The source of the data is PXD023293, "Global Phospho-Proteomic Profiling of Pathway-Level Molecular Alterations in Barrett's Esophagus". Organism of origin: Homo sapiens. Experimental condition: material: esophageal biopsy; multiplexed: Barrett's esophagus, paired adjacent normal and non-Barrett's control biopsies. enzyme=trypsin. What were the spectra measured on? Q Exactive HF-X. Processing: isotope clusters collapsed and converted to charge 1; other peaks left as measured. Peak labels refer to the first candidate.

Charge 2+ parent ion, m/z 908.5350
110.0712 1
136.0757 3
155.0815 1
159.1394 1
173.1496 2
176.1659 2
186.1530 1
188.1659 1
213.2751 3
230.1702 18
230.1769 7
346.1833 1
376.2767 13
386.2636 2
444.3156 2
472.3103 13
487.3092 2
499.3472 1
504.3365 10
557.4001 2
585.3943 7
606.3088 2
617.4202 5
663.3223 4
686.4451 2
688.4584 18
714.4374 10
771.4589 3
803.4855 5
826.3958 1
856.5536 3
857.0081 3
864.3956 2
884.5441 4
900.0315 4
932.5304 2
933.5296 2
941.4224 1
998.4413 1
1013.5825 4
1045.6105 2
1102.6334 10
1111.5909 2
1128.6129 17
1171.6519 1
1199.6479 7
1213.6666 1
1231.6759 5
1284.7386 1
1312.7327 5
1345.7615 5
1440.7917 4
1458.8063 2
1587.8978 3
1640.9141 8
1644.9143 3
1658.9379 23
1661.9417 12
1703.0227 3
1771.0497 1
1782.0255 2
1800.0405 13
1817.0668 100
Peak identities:
- 376.2767: y1 +K(+229.16)
- 504.3365: y2 +Q
- 617.4202: y3 +L
- 688.4584: y4 +A
- 803.4855: y5 +D
- 932.5304: y6 +E
- 1045.6105: y7 +L
- 1102.6334: y8 +G
- 1231.6759: y9 +E
- 472.3103: b2 +NK(+229.16)
- 585.3943: b3 +L
- 714.4374: b4 +E
- 771.4589: b5 +G
- 884.5441: b6 +L
- 1013.5825: b7 +E
- 1128.6129: b8 +D
- 1199.6479: b9 +A
- 1312.7327: b10 +L
- 1440.7917: b11 +Q
- 487.3092: y2-NH3
- 1213.6666: y9-H2O
- 1111.5909: b8-NH3
- 444.3156: a2
- 557.4001: a3
- 686.4451: a4
- 856.5536: a6
- 1171.6519: a9
- 1284.7386: a10
- 230.1702: cleaved tag
- 933.5296: y6 13C
Putative peptide: NK(+229.16)LEGLEDALQK(+229.16) (almost certain, 98%)
Modified residues: a TMT 6/10/11-plex tag on K2 and a TMT 6/10/11-plex tag on K12 | Calculated mass: 1815.0508 Da | Precursor mass error: +2.6 ppm